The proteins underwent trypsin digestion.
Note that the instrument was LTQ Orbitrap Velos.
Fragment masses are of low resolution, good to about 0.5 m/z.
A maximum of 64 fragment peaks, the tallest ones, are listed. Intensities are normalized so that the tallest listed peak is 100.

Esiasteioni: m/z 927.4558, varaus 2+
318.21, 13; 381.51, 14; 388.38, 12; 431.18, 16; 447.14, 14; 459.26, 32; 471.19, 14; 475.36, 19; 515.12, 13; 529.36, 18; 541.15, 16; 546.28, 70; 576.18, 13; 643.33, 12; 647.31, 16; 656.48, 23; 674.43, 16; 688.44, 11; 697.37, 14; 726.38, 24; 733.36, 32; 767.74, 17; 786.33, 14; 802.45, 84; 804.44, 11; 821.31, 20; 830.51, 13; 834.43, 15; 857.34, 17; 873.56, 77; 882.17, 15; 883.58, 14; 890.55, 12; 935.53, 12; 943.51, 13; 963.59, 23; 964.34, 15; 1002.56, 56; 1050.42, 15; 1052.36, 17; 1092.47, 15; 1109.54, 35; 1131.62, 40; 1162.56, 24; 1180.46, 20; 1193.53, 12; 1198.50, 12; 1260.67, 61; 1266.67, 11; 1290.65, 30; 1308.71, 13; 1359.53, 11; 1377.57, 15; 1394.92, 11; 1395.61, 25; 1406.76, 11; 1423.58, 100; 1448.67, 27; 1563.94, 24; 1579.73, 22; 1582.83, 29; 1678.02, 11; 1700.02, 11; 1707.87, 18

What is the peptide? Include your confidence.
MVSIYEEEAQQSALQK - 0.99

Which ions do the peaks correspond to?
b3 = 318.21, y3 = 388.38, b4 = 431.18, y4 = 459.26, y5-17 = 529.36, y5 = 546.28, y6 = 674.43, y7 = 802.45, b7-18 = 834.43, y8 = 873.56, y9 = 1002.56, b9 = 1052.36, y10 = 1131.62, b10-18 = 1162.56, b10 = 1180.46, y11 = 1260.67, b11-18 = 1290.65, b11 = 1308.71, b12-18 = 1377.57, b12 = 1395.61, y12 = 1423.58, b13-18 = 1448.67, b14 = 1579.73, b15 = 1707.87

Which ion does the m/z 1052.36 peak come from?
It is b9 at m/z 1052.36: the first 9 residues (MVSIYEEEA), charge 1+.